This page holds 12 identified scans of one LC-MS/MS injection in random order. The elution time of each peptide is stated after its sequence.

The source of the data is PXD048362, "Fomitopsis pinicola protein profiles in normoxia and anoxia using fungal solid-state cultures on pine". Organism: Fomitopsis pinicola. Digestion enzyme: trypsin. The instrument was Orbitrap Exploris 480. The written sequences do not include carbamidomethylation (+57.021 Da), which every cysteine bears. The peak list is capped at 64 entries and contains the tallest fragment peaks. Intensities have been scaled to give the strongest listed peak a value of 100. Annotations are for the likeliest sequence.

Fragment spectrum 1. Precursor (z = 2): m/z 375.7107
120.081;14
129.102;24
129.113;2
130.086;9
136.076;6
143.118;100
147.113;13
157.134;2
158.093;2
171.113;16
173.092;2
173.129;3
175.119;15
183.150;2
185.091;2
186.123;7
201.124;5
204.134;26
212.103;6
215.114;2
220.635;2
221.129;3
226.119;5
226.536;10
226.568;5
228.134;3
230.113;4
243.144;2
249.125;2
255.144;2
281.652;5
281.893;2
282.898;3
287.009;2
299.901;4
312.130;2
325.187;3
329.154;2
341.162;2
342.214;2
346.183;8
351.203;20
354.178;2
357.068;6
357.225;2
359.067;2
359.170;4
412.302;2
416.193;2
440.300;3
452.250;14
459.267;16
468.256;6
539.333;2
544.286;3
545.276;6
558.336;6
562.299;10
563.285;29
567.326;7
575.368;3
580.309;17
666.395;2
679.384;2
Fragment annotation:
147.113 → y1
204.134 → y2
351.203 → y3
452.250 → y4
580.309 → y5
171.113 → b2
129.102 → y1-H2O
130.086 → y1-NH3
186.123 → y2-H2O
562.299 → y5-H2O
563.285 → y5-NH3
281.652 → y5-H2O^2
143.118 → a2
212.103 → QT-H2O internal
221.129 → TF-CO internal
228.134 → VQ internal
230.113 → QT internal
249.125 → TF internal
120.081 → immonium F
Call: AVQTFGK (confidence 0.99)
Eluted at 16.6 min

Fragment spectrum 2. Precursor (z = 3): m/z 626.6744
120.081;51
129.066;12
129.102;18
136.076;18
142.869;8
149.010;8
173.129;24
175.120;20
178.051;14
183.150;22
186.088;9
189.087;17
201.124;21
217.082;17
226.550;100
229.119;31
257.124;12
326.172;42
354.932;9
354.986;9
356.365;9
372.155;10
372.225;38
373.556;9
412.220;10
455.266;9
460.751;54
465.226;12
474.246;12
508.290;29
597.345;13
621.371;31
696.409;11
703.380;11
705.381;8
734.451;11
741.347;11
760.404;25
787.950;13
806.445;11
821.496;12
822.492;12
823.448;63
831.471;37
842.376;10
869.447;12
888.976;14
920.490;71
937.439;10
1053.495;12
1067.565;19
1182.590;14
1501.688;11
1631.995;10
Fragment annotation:
175.120 → y1
508.290 → y4
621.371 → y5
734.451 → y6
821.496 → y7
787.950 → y14^2
831.471 → y15^2
888.976 → y16^2
217.082 → b2
189.087 → a2
136.076 → immonium Y
Call: TDSTQRPVTASLIAYVR (confidence 0.99)
Likely interfering peptide: LDAGQPLDFPPETAHIR (3+), giving b2 229.119, y5 597.345, y7 823.448, y8 920.490, y9 1067.565, y10 1182.590
Eluted at 59.5 min

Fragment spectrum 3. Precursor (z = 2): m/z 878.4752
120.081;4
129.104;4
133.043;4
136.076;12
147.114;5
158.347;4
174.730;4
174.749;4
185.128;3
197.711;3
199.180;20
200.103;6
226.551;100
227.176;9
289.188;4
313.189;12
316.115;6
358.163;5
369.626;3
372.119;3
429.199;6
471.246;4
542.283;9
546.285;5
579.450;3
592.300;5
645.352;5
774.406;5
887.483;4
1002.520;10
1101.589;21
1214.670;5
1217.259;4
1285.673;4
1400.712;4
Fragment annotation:
147.114 → y1
289.188 → y3
546.285 → y6
645.352 → y7
774.406 → y8
887.483 → y9
1002.520 → y10
1101.589 → y11
1214.670 → y12
1400.712 → y14
227.176 → b2
471.246 → b4
542.283 → b5
129.104 → y1-H2O
199.180 → a2
316.115 → EDA internal
358.163 → IED internal
429.199 → IEDA internal
Call: LIEDAIVDLEVGEAAAK (confidence 0.99)
Eluted at 86.2 min

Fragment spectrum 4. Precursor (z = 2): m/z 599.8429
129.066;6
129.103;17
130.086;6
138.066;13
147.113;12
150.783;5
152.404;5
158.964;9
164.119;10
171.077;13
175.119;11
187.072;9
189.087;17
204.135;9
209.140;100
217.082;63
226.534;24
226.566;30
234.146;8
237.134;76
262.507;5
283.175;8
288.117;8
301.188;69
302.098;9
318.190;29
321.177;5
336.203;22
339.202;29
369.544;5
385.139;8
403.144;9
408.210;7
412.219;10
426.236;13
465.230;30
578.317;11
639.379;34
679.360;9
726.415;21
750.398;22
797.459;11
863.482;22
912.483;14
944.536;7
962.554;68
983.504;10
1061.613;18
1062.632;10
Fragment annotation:
147.113 → y1
234.146 → y2
321.177 → y3
408.210 → y4
465.230 → y5
578.317 → y6
679.360 → y7
750.398 → y8
863.482 → y9
962.554 → y10
1061.613 → y11
237.134 → b2
336.203 → b3
129.103 → y1-H2O
130.086 → y1-NH3
944.536 → y10-H2O
318.190 → b3-H2O
209.140 → a2
Call: HVVLATIGSSSK (confidence 0.99)
Eluted at 23.3 min

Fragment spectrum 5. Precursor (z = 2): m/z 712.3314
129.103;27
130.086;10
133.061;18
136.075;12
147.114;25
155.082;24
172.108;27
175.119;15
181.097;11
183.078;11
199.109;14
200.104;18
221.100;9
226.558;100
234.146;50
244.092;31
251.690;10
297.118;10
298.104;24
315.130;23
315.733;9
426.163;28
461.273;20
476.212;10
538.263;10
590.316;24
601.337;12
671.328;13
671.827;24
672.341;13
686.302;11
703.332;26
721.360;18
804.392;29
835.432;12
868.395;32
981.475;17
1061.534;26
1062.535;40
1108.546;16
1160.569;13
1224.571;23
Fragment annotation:
147.114 → y1
234.146 → y2
461.273 → y4
590.316 → y5
721.360 → y6
868.395 → y7
981.475 → y8
1224.571 → y10
200.104 → b2
315.130 → b3
129.103 → y1-H2O
130.086 → y1-NH3
804.392 → y7-CH4SO
1160.569 → y10-CH4SO
183.078 → b2-NH3
297.118 → b3-H2O
298.104 → b3-NH3
426.163 → b4-NH3
538.263 → b5-H2O
172.108 → a2
703.332 → precursor-H2O^2
244.092 → DQ internal
Call: QADQLM(+15.99)MENISK (confidence 0.95)
Eluted at 48.1 min

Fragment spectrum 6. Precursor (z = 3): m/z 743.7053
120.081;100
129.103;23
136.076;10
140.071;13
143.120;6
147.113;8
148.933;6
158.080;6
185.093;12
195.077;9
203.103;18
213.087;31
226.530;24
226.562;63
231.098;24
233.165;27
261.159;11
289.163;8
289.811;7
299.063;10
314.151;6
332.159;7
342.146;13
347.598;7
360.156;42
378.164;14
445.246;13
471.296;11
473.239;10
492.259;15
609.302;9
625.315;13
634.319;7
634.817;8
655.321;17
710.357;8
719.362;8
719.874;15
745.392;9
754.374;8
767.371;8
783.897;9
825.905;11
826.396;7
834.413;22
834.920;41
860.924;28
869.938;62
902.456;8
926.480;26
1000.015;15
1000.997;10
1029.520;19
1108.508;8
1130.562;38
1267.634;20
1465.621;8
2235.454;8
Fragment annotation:
147.113 → y1
492.259 → y4
655.321 → y5
1029.520 → y9
1130.562 → y10
1267.634 → y11
634.319 → y11^2
719.362 → y13^2
783.897 → y14^2
834.413 → y15^2
869.938 → y16^2
926.480 → y17^2
1000.015 → y18^2
231.098 → b2
378.164 → b3
129.103 → y1-H2O
625.315 → y11-H2O^2
710.357 → y13-H2O^2
825.905 → y15-NH3^2
860.924 → y16-H2O^2
213.087 → b2-H2O
360.156 → b3-H2O
473.239 → b4-H2O
203.103 → a2
233.165 → FI-CO internal
261.159 → FI internal
120.081 → immonium F
136.076 → immonium Y
634.817 → y11^2 iso1
834.920 → y15^2 iso1
Call: ETFIATEGLHTGAFVYCGKK (confidence 0.99)
Eluted at 54.8 min

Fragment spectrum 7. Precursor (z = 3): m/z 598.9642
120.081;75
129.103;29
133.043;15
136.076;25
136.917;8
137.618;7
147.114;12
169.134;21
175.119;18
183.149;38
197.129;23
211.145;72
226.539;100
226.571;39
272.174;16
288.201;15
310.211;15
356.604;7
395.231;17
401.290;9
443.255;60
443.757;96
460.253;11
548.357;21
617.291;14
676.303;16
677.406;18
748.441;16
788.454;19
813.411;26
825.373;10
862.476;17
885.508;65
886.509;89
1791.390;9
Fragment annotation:
175.119 → y1
288.201 → y2
401.290 → y3
548.357 → y4
677.406 → y5
748.441 → y6
862.476 → y7
676.303 → b5
120.081 → immonium F
Call: FNREEQENAEFLLR (confidence 0.99)
Eluted at 50.1 min

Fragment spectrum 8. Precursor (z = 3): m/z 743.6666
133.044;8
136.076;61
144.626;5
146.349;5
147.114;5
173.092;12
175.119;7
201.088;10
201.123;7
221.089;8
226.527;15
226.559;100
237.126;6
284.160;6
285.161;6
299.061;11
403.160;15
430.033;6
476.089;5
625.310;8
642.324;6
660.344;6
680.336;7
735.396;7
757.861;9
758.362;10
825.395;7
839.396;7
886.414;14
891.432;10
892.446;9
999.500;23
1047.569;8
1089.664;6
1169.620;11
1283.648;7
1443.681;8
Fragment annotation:
175.119 → y1
625.310 → y5
886.414 → y7
999.500 → y8
1169.620 → y10
1283.648 → y11
642.324 → y11^2
1443.681 → y12
757.861 → y13^2
839.396 → y14^2
201.088 → b2
403.160 → b4-H2O
173.092 → a2
133.044 → immonium C(cam)
136.076 → immonium Y
758.362 → y13^2 iso1
Call: EAYGMYACNGILFNHESPR (confidence 0.99)
Eluted at 61.2 min

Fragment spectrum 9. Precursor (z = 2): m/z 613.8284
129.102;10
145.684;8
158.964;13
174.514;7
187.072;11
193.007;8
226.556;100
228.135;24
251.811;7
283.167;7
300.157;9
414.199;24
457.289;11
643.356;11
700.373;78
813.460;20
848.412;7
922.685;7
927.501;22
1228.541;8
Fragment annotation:
457.289 → y4
643.356 → y6
700.373 → y7
813.460 → y8
927.501 → y9
187.072 → b2
300.157 → b3
414.199 → b4
129.102 → y1-H2O
228.135 → IN internal
Call: ADINIGADGRPK (confidence 0.99)
Eluted at 21.3 min

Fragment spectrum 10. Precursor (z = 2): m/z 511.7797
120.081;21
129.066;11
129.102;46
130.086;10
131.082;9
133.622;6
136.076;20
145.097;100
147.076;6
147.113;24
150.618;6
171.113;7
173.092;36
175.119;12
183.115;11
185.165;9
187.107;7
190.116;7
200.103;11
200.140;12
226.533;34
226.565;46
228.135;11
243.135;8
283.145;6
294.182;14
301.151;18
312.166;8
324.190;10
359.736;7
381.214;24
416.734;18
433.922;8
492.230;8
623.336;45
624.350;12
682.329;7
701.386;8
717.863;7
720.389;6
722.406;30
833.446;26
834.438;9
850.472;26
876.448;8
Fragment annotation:
147.113 → y1
294.182 → y2
381.214 → y3
623.336 → y5
722.406 → y6
850.472 → y7
173.092 → b2
301.151 → b3
876.448 → b8
129.102 → y1-H2O
130.086 → y1-NH3
833.446 → y7-NH3
416.734 → y7-H2O^2
145.097 → a2
200.103 → AQ internal
200.140 → QV-CO internal
228.135 → QV internal
243.135 → IE internal
120.081 → immonium F
Call: TAQVIESFK (confidence 0.99)
Eluted at 35.7 min

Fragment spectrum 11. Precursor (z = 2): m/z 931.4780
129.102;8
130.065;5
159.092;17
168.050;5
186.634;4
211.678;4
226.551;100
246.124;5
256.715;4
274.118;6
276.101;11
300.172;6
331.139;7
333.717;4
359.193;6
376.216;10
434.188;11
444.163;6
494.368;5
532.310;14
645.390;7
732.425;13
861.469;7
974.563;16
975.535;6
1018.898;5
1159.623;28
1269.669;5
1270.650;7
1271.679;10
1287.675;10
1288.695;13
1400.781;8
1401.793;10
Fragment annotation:
376.216 → y3
532.310 → y5
645.390 → y6
732.425 → y7
861.469 → y8
974.563 → y9
1159.623 → y11
1287.675 → y12
1400.781 → y13
276.101 → b3
129.102 → y1-H2O
359.193 → y3-NH3
1269.669 → y12-H2O
1270.650 → y12-NH3
444.163 → b4-H2O
246.124 → SW-CO internal
274.118 → SW internal
300.172 → WL internal
331.139 → GSW internal
159.092 → immonium W
1401.793 → y13 iso1
Call: MGSWLQGQLESLGVQTK (confidence 0.99)
Eluted at 86.8 min

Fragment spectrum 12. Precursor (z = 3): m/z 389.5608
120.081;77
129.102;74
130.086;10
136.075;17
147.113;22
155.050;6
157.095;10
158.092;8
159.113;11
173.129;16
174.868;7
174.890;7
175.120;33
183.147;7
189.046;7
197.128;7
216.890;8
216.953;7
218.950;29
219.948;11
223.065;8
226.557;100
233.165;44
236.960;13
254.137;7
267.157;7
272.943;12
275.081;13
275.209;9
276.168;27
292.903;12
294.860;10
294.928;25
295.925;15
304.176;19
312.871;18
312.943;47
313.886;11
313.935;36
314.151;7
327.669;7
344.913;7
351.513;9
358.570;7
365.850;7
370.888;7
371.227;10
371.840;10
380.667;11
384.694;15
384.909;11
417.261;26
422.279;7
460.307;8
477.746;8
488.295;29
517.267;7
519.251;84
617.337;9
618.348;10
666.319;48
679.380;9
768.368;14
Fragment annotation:
147.113 → y1
275.209 → y2
422.279 → y3
679.380 → y5
304.176 → b2
417.261 → b3
488.295 → b4
617.337 → b5
129.102 → y1-H2O
130.086 → y1-NH3
267.157 → y4-NH3^2
460.307 → a4
120.081 → immonium F
Call: RFLAEQFKK (confidence 0.99)
Eluted at 20.7 min